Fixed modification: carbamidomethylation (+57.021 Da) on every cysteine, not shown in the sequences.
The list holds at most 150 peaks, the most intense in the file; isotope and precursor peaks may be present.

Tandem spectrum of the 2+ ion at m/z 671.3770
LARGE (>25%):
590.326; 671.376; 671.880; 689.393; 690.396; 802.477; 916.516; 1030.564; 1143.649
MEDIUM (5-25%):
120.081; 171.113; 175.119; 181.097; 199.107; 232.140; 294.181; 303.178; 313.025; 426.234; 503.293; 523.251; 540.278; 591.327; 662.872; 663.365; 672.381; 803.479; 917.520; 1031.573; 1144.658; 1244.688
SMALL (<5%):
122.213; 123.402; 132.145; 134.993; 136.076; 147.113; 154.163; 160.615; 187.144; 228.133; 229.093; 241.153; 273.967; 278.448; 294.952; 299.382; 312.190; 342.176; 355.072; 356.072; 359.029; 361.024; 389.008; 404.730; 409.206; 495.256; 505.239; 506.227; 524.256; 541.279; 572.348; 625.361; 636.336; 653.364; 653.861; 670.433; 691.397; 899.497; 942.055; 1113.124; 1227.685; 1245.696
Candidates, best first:
  PTLNNIVSSLQR (firm)
Modified residues: none
Molecular formula: C57H100N18O19
Calculated mass: 1340.7412 Da
Cleavages seen: 10 of 11
Source protein: Calcium homeostasis modulator protein 4 (CALHM4, Q5JW98)
Protein's organism: Homo sapiens
Neutral mass: 1340.739 Da
Stretches of unproven order: S9-L10
Peak identities:
mz,ion
171.113,a2
175.119,y1
181.097,b2-H2O
199.107,b2
228.133,int. LN
229.093,int. NN
294.181,b3-H2O
303.178,y2
312.190,b3
342.176,int. LNN
409.206,b4-NH3
426.234,b4
503.293,y4
523.251,b5-NH3
524.256,b5-NH3 iso1
540.278,b5
541.279,b5 iso1
590.326,y5
591.327,y5 iso1
636.336,b6-NH3
653.364,b6
671.376,precursor²⁺
671.880,precursor²⁺ iso1
672.381,precursor²⁺ iso2
689.393,y6
690.396,y6 iso1
691.397,y6 iso2
802.477,y7
803.479,y7 iso1
899.497,y8-NH3
916.516,y8
917.520,y8 iso1
1030.564,y9
1031.573,y9 iso1
1143.649,y10
1144.658,y10 iso1
1244.688,y11
1245.696,y11 iso1

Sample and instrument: Origin (species): Homo sapiens. The fragments were produced by HCD.